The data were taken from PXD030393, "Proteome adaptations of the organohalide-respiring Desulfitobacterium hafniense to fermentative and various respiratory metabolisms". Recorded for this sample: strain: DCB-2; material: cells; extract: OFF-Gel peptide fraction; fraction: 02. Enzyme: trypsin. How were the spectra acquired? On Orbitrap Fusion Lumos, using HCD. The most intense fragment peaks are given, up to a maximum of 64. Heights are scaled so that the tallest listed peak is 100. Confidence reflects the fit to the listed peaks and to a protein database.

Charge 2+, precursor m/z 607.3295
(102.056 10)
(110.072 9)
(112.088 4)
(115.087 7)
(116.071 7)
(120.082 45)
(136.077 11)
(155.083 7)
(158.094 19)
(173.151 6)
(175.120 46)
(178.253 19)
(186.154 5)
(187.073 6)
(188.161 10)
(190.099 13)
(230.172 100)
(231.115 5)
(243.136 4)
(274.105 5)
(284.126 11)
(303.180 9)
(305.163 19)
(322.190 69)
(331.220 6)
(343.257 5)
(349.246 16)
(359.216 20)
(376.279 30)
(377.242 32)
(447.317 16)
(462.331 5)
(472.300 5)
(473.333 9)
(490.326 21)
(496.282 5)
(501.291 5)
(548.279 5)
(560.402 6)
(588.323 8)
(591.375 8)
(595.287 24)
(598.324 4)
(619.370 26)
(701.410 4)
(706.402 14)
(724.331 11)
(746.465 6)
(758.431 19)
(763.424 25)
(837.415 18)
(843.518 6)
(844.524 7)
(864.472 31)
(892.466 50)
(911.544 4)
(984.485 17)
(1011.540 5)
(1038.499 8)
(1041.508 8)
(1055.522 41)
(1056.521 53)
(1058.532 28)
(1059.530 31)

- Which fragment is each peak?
  102.056 Imm-E, 112.088 Imm-R-NH3, 120.082 Imm-F, 158.094 y1-NH3, 175.120 y1, 187.073 internal GE, 230.172 tag ion, 243.136 internal LE, 274.105 internal ESG, 305.163 y2-NH3, 322.190 y2, 349.246 a1, 377.242 b1, 462.331 a2, 490.326 b2, 591.375 a3, 595.287 y5, 598.324 precursor-H2O++, 619.370 b3, 706.402 b4, 724.331 y6, 763.424 b5, 837.415 y7, 864.472 a6, 892.466 b6

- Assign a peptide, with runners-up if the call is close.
  1. [+229.1629]-FLESGEFR, 99%

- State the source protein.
  Stage 0 sporulation protein A homolog (Dhaf_4674, B8FXS0), residues 260 to 267.

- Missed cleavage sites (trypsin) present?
  None were missed.

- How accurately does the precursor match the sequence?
  Against the calculated m/z of 607.3244, the error is +8.5 ppm.

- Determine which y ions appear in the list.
  y1, y2, y5, y6 and y7.